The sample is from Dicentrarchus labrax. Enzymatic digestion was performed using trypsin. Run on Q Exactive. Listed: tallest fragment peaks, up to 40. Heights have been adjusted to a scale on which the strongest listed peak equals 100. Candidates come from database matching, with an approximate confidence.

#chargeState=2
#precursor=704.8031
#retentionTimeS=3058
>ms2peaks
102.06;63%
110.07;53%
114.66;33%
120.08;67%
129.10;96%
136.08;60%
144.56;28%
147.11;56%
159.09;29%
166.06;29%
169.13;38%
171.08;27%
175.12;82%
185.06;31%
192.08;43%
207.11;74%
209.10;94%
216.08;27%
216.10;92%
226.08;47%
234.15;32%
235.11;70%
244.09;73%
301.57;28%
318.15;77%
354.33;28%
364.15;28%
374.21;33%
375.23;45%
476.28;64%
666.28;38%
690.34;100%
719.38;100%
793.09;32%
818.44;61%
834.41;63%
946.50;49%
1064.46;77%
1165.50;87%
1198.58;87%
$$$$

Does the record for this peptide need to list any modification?
No, there is none to report.

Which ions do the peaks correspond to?
719.38 (y6), 216.10 (a2), 1165.50 (y10), 175.12 (y1), 1064.46 (y9), 244.09 (b2), 476.28 (y4), 102.06 (imm E), 834.41 (y7), 226.08 (b2-H2O), 375.23 (y3), 159.09 (imm W)

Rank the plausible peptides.
NETDDDGWTTVR - 99%

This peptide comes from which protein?
Eukaryotic translation initiation factor 3 subunit A (EIF3A, A0A8C4EDK6), residues 1230 to 1241.

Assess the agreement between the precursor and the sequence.
Calculation gives m/z 704.8024, hence an error of +1.0 ppm.

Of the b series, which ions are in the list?
b2.

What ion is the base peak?
Ion y6 is the peak at m/z 719.38: the last 6 residues (GWTTVR), charge 1+.